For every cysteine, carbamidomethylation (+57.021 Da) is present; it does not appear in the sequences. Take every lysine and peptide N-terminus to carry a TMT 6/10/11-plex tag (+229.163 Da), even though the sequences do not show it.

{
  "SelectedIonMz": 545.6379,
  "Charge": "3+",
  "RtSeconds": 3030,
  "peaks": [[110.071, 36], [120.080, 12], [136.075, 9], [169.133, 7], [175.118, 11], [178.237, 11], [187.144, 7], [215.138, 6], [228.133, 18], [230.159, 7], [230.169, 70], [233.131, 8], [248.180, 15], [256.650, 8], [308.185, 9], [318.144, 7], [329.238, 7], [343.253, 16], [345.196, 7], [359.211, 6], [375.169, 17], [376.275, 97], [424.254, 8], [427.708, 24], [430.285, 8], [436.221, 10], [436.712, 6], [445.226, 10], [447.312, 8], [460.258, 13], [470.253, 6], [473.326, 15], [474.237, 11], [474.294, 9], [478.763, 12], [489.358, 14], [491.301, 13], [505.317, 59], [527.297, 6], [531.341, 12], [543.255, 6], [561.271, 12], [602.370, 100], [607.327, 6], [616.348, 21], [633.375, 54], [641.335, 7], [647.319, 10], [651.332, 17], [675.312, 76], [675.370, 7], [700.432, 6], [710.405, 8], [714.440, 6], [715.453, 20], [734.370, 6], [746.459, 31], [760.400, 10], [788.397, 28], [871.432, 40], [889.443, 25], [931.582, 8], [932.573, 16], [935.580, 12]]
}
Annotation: 376.275 [y1] | 505.317 [y2] | 633.375 [y3] | 746.459 [y4] | 424.254 [y5++] | 359.211 [b1] | 474.237 [b2] | 561.271 [b3] | 675.312 [b4] | 788.397 [b5] | 889.443 [b6] | 616.348 [y3-NH3] | 308.185 [y3-H2O++] | 543.255 [b3-H2O] | 871.432 [b6-H2O] | 647.319 [a4] | 760.400 [a5] | 187.144 [int LT-CO] | 215.138 [int LT] | 228.133 [int NL] | 230.169 [intact tag]
Proposed peptide: EDSNLTLQEK
Match probability: 99%
Modified residues: only the fixed ones; Formula: C64[13C]8H121N15[15N]2O25; Calculated mass: 1633.8929 Da; Share of listed intensity explained: 52%; Bond coverage: 9 of 9; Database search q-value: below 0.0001; Protein's organism: Felis catus; Neutral mass: 1633.892 Da

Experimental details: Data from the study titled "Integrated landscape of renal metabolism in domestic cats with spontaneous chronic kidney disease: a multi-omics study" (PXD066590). The sample analysed here came from Felis catus. Recorded for this sample: material: kidney cortex. For digestion, trypsin was used. The instrument used was Orbitrap Fusion Lumos.